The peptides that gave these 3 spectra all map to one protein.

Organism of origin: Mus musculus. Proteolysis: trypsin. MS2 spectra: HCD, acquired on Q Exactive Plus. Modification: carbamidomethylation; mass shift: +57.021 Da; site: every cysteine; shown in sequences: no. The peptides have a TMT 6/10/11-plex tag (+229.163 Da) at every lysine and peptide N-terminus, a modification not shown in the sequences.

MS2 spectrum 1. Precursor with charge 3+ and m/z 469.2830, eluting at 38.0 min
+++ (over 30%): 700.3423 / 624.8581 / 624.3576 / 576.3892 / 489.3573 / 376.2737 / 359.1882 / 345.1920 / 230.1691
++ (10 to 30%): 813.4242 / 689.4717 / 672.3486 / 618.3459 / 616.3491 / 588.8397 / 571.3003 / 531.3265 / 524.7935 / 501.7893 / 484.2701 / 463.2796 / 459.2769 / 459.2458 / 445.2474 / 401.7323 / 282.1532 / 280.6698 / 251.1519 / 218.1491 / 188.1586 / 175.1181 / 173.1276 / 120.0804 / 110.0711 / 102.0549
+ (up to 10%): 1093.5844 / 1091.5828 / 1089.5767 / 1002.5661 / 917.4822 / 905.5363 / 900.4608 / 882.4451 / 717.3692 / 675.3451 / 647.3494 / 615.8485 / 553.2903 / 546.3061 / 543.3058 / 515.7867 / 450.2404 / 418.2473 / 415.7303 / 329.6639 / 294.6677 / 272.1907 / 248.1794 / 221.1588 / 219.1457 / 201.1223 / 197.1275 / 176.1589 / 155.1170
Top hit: DRSELSLK - 0.99
Assignments:
imm(E)	102.05
int LS-CO	173.13
int LS	201.12
cleaved tag	230.17
b2++	251.15
b3++	294.67
b1+	345.19
b4++	359.19
y1+	376.27
b5++	415.73
b6-H2O++	450.24
b6++	459.25
precursor-H2O+++	463.28
b2-NH3+	484.27
y2+	489.36
b7++	515.79
y7++	531.33
b3-NH3+	571.30
y3+	576.39
y4+	689.47
b4-NH3+	700.34
b4+	717.37
b5-NH3+	813.42
b6-NH3+	900.46
b6+	917.48

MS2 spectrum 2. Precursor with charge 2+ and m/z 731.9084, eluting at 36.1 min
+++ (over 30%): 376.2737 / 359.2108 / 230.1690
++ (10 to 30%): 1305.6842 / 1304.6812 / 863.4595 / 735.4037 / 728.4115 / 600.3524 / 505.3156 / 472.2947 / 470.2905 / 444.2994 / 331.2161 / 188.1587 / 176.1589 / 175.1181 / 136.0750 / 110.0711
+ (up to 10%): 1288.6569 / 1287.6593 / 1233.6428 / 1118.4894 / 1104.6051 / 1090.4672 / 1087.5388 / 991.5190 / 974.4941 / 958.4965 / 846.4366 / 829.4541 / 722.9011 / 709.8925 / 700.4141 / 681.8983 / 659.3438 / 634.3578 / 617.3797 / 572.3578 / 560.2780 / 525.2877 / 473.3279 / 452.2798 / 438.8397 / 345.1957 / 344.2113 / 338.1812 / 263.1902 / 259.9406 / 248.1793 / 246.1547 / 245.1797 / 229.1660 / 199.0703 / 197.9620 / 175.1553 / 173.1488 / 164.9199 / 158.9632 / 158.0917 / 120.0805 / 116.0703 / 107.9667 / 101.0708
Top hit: EIQQTEEK - 0.99
Assignments:
imm(Q)	101.07
cleaved tag	230.17
a1+	331.22
b1+	359.21
y1+	376.27
a2+	444.30
b2+	472.29
y2+	505.32
a3+	572.36
b3+	600.35
y3+	634.36
a4+	700.41
precursor-H2O++	722.90
b4+	728.41
y4+	735.40
b5+	829.45
y5-NH3+	846.44
y5+	863.46
b6+	958.50
y6-NH3+	974.49
y6+	991.52
b7+	1087.54
y7+	1104.61

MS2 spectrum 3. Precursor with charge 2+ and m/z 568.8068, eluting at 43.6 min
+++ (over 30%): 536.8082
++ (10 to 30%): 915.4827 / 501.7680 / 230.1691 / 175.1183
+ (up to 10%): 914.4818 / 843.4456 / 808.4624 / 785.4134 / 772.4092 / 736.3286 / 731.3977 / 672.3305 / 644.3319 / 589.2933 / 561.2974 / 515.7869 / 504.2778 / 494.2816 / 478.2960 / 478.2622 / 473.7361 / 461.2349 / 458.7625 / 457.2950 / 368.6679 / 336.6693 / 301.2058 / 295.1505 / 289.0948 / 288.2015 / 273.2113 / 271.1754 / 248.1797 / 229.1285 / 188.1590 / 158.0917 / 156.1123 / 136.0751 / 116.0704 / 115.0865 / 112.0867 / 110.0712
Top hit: ACQM[Oxidation]LLR - 0.99
Assignments:
imm(R-NH3)	112.09
y1-NH3+	158.09
y1+	175.12
cleaved tag	230.17
y2-NH3+	271.18
a1+	273.21
y2+	288.20
b1+	301.21
b2+	461.23
precursor-CH4SO++	536.81
a3+	561.30
b3+	589.29
b4-CH4SO+	672.33
b4+	736.33
y6-CH4SO+	772.41
b5-CH4SO+	785.41

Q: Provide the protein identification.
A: Proto-oncogene vav (Vav1, P27870).

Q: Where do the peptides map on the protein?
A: EIQQTEEK (201-208), ACQMLLR (531-537), DRSELSLK (797-804).

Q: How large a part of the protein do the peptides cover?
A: 23 of 845 residues covered (3%).